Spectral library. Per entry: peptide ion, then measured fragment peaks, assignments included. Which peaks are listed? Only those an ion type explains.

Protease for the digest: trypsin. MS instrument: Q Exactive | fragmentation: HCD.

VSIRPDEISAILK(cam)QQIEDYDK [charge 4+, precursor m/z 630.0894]
    173.129[0.18] "SI-28 internal"
    187.108[0.11] "b(2)"
    201.124[0.14] "SI internal"
    262.139[0.10] "y(2)"
    282.181[0.11] "b(3)-18"
    399.212[0.10] "b(7)(2+)"
    425.202[0.16] "y(3)"
    490.264[0.08] "b(9)-18(2+)"
    499.271[0.09] "b(9)(2+)"
    540.229[0.12] "y(4)"
    612.299[0.26] "y(9)(2+)"
    668.377[0.13] "b(6)"
    668.841[0.46] "y(10)(2+)"
    725.384[0.35] "y(11)(2+)"
    760.902[0.34] "y(12)(2+)"
    777.747[0.18] "y(19)(3+)"
    782.357[0.11] "y(6)"
    797.415[1.00] "b(7)"
    804.418[0.61] "y(13)(2+)"
    806.756[0.40] "y(20)(3+)"
    997.534[0.10] "b(9)"
    1021.445[0.10] "y(8)-17"
    1038.474[0.19] "y(8)"
    1068.573[0.15] "b(10)"
    1223.586[0.14] "y(9)"
Match confidence: 90%

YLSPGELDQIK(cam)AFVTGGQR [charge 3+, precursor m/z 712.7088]
    157.097[0.07] "SP-28 internal"
    175.119[0.08] "y(1)"
    185.092[0.06] "SP internal"
    201.123[0.06] "LS internal"
    249.160[1.00] "a(2)"
    277.155[0.54] "b(2)"
    284.125[0.08] "PGE internal"
    364.187[0.19] "b(3)"
    417.219[0.12] "y(4)"
    512.236[0.10] "PGELD internal"
    591.648[0.45] "y(16)(3+)"
    617.337[0.17] "y(6)"
    620.660[0.19] "y(17)(3+)"
    688.869[0.11] "y(12)(2+)"
    745.414[0.19] "y(13)(2+)"
    764.406[0.26] "y(7)"
    809.931[0.11] "b(14)(2+)"
    835.442[0.34] "y(8)"
    838.442[0.38] "y(15)(2+)"
    886.969[0.98] "y(16)(2+)"
    908.468[0.09] "b(17)-18(2+)"
    921.482[0.06] "y(17)-18(2+)"
    930.486[0.88] "y(17)(2+)"
    1020.559[0.25] "y(9)"
    1133.638[0.08] "y(10)"
    1261.704[0.09] "y(11)"
    1376.735[0.08] "y(12)"
Match confidence: 90%

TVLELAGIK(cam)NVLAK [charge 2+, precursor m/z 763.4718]
    129.103[0.31] "y(1)-18"
    147.113[0.31] "y(1)"
    173.129[0.65] "a(2)"
    185.129[0.17] "LA internal"
    200.140[0.14] "y(2)-18"
    201.124[1.00] "b(2)"
    215.139[0.21] "LE-28 internal"
    218.150[0.32] "y(2)"
    243.134[0.33] "LE internal"
    314.208[0.33] "b(3)"
    331.235[0.14] "y(3)"
    425.241[0.14] "b(4)-18"
    443.251[0.41] "b(4)"
    542.353[0.22] "y(10)(2+)"
    544.345[0.14] "y(5)"
    606.869[0.21] "y(11)(2+)"
    663.413[0.65] "y(12)(2+)"
    729.467[0.26] "y(6)"
    899.572[0.83] "y(8)"
    970.606[0.76] "y(9)"
    1083.694[0.35] "y(10)"
    1212.735[0.25] "y(11)"
    1325.814[0.24] "y(12)"
Match confidence: 90%